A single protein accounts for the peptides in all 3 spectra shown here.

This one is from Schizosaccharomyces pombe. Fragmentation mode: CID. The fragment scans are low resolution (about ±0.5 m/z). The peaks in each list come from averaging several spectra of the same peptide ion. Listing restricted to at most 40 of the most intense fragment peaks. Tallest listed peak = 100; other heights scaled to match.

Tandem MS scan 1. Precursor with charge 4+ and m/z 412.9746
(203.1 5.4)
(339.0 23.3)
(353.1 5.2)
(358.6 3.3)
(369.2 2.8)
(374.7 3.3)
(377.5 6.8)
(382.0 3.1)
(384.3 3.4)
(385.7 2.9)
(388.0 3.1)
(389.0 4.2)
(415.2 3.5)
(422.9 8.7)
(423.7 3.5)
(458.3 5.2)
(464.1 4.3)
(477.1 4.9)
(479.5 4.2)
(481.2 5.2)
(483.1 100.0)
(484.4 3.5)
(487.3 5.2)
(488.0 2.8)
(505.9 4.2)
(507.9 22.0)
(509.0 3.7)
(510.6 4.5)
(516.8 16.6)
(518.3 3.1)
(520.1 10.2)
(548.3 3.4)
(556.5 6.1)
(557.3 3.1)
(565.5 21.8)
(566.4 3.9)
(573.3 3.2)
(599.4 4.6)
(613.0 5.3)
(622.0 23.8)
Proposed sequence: TTGFLDGLERAARNK - secure
Peaks accounted for: b2 = 203.1, y9^3+ = 339.0, y7^2+ = 422.9, y13^3+ = 483.1, y9^2+ = 507.9, y14^3+ = 516.8, b5 = 520.1, y10^2+ = 565.5, y11^2+ = 622.0

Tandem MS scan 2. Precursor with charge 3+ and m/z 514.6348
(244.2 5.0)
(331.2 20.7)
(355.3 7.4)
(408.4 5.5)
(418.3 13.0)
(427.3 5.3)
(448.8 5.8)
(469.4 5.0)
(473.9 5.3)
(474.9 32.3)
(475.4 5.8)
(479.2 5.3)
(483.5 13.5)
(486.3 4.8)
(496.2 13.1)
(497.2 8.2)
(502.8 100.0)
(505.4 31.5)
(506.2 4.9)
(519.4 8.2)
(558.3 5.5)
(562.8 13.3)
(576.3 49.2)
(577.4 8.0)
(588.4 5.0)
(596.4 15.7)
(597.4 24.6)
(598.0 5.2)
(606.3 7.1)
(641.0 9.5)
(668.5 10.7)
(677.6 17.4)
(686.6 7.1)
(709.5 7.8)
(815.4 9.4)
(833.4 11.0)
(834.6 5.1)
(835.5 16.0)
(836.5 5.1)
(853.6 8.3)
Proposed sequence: VAALQLLGSLASSSPK - secure
Peaks accounted for: y2 = 244.2, y3 = 331.2, b4 = 355.3, y9-H2O^2+ = 408.4, y4 = 418.3, b9^2+ = 427.3, y10^2+ = 473.9, b10-H2O^2+ = 474.9, y5 = 505.4, y5 isotope = 506.2, b11^2+ = 519.4, y6-H2O = 558.3, b12^2+ = 562.8, y6 = 576.3, y6 isotope = 577.4, b6 = 596.4, b13-H2O^2+ = 597.4, b14-H2O^2+ = 641.0, y14-H2O^2+ = 677.6, y14^2+ = 686.6, b7 = 709.5, y9 = 833.4, y9 isotope = 834.6, b9 = 853.6

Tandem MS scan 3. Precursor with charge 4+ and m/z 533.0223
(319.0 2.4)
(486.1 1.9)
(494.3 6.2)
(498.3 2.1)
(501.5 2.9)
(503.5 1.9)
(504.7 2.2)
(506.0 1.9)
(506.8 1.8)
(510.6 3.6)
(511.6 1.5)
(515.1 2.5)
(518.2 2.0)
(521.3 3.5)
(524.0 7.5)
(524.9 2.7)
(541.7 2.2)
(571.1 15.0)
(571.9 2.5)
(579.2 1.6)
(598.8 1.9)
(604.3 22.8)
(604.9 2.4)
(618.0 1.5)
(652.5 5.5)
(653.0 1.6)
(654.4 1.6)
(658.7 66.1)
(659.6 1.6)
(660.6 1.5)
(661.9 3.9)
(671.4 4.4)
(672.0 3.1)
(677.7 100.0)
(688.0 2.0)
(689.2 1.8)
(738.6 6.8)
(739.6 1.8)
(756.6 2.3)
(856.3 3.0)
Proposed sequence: VGYVAQHAFHHLDQHLEK - secure
Peaks accounted for: y14^3+ = 571.1, y15^3+ = 604.3, y16^3+ = 658.7, y17^3+ = 677.7, y12^2+ = 756.6

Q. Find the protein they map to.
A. mRNA export factor elf1 (elf1, O14134).

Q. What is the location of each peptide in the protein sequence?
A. TTGFLDGLERAARNK (53-67), VAALQLLGSLASSSPK (156-171), VGYVAQHAFHHLDQHLEK (758-775).

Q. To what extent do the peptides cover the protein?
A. Coverage 5% (49/1057 residues).